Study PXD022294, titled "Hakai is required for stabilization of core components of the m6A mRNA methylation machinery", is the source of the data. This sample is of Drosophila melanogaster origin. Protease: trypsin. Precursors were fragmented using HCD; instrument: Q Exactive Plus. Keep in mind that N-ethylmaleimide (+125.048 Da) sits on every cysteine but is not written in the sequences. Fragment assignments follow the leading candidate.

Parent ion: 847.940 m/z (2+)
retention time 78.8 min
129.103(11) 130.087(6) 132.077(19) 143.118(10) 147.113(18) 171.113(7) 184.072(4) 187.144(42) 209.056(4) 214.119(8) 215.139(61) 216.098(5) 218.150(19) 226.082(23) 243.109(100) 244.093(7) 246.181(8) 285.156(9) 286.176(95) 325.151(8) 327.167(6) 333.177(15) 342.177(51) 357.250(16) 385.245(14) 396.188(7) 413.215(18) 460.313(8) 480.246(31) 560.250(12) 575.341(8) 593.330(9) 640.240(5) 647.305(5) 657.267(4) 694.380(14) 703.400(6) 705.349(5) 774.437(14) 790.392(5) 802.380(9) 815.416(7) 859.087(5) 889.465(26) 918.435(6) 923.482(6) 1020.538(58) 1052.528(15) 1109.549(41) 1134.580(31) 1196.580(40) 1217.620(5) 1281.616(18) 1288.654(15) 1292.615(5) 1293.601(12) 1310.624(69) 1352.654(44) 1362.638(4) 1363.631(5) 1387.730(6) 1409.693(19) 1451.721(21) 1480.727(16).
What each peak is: 147.113 y1 +K | 246.181 y2 +V | 460.313 y4 +TI | 575.341 y5 +D | 703.400 y6 +Q | 774.437 y7 +A | 889.465 y8 +D | 1052.528 y9 +Y | 1109.549 y10 +G | 1196.580 y11 +S | 1310.624 y12 +N | 1409.693 y13 +V | 705.349 y13²⁺ | 1480.727 y14 +A | 215.139 b2 +TL | 286.176 b3 +A | 385.245 b4 +V | 129.103 y1-H2O | 130.087 y1-NH3 | 1292.615 y12-H2O | 1293.601 y12-NH3 | 647.305 y12-NH3²⁺ | 187.144 a2 | 357.250 a4 | 143.118 internal AV-CO | 171.113 internal AV | 214.119 internal VN | 216.098 internal QD-CO | 244.093 internal QD | 285.156 internal AVN
ID: TLAVNSGYDAQDTIVK, high, 99%
PTMs: none | Share of listed intensity explained: 50% | Source protein: Chaperonin containing TCP1 subunit 6 (CCT6, Q9VXQ5) | Organism: Drosophila melanogaster | Measured neutral mass: 1693.865 Da | Order not shown by the fragments: T1-L2, T13-I14
Apparently also in the isolation window: NQVAM[Oxidation]NPTQTIFDAK (2+), giving 218.150 y2 | 243.109 b2 | 333.177 y3 | 342.177 b3 | 413.215 b4 | 480.246 y4 | 560.250 b5 | 593.330 y5 | 694.380 y6 | 923.482 y8 | 1020.538 y9 | 1134.580 y10 | 1281.616 y11 | 1352.654 y12 | 1451.721 y13